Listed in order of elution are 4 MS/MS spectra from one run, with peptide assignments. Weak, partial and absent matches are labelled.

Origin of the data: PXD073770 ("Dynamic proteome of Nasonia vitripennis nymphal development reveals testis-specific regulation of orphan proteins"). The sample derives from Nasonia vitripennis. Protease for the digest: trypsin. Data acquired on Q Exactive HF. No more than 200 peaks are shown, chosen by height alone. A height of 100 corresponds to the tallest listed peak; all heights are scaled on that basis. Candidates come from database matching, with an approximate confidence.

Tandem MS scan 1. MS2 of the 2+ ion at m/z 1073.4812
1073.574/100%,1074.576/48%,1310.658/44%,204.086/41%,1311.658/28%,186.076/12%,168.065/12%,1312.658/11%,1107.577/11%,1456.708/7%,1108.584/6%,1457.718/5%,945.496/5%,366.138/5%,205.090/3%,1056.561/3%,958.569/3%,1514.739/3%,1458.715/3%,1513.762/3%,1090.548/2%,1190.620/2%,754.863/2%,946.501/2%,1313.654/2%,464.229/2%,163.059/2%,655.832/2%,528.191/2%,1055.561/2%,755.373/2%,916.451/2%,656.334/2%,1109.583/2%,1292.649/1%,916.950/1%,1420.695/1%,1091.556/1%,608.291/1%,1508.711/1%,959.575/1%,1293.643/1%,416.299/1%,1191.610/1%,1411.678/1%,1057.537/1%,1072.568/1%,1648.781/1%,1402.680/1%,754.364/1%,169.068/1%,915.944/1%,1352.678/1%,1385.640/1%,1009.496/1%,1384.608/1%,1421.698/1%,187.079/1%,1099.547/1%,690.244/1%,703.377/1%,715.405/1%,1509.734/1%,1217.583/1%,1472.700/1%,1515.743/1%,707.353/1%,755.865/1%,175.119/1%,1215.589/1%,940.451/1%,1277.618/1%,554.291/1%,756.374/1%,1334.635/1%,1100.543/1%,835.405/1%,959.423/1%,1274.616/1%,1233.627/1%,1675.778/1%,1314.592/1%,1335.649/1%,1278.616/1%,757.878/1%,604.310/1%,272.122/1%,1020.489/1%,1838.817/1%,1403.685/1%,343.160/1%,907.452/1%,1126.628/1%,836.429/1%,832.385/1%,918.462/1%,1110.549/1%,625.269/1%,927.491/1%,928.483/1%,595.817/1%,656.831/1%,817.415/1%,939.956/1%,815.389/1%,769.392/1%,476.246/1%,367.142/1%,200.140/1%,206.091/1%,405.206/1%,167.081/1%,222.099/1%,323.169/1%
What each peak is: nothing assigned
First choice: unassigned

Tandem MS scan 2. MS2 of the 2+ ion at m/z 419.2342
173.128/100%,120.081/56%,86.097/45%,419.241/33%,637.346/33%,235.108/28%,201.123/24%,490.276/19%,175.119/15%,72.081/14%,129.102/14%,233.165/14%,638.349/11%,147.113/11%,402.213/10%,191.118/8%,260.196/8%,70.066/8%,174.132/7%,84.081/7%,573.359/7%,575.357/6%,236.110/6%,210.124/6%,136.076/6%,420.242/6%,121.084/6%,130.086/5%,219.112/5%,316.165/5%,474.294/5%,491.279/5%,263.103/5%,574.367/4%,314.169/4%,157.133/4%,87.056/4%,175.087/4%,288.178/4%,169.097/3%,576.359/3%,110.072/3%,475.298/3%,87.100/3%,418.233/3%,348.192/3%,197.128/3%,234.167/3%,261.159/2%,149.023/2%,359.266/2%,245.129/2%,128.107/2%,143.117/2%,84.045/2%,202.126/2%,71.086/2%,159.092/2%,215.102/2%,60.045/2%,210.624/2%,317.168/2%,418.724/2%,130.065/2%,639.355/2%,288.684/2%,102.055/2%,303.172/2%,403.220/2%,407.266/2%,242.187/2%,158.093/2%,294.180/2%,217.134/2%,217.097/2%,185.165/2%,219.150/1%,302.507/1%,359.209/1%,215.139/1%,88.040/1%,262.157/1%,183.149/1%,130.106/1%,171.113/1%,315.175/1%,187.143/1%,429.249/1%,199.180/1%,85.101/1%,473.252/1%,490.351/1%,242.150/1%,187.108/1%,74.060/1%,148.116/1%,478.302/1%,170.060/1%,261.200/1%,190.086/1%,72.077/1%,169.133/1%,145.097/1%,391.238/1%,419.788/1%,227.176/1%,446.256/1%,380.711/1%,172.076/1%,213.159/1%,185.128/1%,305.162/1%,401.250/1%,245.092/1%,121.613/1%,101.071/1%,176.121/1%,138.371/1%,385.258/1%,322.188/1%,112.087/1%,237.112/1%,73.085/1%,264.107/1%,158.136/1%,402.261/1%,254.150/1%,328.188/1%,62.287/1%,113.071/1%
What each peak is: nothing assigned
First choice: no peptide assigned

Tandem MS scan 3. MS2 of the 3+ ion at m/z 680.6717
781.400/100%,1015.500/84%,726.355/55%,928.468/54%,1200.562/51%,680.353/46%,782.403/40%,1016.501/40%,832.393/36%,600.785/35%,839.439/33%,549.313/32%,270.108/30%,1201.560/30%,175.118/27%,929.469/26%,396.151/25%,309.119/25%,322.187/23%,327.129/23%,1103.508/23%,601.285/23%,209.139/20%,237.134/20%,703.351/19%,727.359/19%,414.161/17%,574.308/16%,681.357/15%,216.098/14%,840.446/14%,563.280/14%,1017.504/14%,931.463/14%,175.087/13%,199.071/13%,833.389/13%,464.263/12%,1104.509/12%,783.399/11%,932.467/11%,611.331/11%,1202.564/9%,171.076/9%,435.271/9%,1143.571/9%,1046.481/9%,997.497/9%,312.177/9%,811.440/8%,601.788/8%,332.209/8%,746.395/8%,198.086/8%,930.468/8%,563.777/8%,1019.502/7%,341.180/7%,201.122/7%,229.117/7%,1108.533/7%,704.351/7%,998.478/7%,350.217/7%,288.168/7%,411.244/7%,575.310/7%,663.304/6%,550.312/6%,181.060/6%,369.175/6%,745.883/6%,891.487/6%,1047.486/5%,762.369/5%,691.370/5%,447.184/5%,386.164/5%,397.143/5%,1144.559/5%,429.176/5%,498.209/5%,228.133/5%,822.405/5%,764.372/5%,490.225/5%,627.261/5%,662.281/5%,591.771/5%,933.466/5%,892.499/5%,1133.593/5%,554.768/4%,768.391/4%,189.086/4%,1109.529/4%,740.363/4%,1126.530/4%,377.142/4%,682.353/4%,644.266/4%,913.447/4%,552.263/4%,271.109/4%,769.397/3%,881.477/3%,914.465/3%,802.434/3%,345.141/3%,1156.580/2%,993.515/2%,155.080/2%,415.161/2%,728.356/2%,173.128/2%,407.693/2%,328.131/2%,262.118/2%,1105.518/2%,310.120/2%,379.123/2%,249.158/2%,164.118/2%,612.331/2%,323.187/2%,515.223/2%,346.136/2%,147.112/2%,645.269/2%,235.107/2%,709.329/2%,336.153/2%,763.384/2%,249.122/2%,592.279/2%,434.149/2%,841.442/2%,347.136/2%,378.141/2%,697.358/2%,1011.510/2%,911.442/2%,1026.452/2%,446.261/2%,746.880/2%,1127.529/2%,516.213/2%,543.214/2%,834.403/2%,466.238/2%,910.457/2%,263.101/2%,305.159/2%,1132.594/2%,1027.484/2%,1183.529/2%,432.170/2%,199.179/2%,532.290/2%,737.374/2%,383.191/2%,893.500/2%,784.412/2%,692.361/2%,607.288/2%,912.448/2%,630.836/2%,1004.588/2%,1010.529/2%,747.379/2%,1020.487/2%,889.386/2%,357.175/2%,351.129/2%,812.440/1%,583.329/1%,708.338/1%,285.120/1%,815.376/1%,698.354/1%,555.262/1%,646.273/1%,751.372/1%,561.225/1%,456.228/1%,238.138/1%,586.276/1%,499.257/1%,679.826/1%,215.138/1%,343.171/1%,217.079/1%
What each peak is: nothing assigned
First choice: unknown
Part of the spectrum fits: HVINFDLPGDVEEYVHR, charge 3, m/z 680.34; its peaks: y1 175.118, b2 237.134, y2 312.177, b3 350.217, y3 411.244, b4 464.263, y4 574.308, b5 611.331, y5 703.351, b6 726.355, y6 832.393, b7 839.439, y7 931.463, b9 993.515, y9 1103.508, y10 1200.562

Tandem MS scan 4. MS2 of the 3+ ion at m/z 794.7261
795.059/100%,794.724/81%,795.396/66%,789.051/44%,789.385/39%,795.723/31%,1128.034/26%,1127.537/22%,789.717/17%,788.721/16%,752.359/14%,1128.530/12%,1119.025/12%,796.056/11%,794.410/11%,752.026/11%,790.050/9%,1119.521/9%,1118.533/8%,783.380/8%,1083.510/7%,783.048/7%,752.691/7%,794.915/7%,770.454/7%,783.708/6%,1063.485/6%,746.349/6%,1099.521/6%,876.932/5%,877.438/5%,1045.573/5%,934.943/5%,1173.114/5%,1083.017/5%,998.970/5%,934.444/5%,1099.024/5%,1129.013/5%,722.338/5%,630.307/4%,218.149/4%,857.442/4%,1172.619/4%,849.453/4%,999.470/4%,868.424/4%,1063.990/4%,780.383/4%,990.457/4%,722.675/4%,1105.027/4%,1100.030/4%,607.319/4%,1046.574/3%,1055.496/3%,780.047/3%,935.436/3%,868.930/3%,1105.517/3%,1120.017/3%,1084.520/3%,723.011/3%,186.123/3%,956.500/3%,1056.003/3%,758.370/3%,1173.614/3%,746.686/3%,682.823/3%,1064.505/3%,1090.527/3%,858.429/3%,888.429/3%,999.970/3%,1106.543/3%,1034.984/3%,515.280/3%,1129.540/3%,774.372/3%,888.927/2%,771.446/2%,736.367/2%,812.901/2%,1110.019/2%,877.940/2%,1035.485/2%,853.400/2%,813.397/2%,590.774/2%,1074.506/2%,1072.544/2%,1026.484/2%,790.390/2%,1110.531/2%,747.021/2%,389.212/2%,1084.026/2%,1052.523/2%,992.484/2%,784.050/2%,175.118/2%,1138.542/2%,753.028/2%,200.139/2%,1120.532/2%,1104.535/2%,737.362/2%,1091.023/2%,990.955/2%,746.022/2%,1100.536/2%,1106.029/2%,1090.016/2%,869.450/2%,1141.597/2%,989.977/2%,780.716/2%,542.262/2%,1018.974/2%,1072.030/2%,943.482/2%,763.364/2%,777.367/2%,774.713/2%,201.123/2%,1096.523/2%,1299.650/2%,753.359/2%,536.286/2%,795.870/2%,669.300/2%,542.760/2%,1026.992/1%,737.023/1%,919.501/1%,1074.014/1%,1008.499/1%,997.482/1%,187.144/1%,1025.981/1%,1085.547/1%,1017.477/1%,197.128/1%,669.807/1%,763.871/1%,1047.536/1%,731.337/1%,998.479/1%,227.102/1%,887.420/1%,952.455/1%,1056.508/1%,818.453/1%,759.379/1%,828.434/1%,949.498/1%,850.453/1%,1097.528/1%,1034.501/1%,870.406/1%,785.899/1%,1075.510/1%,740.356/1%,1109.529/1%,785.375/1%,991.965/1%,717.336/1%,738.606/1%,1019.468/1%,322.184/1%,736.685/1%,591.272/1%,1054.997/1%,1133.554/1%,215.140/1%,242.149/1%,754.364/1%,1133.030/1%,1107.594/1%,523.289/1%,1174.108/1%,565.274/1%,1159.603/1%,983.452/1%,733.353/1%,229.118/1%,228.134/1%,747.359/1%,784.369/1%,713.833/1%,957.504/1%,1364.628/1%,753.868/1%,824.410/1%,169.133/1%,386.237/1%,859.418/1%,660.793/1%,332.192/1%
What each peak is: nothing assigned
First choice: not identified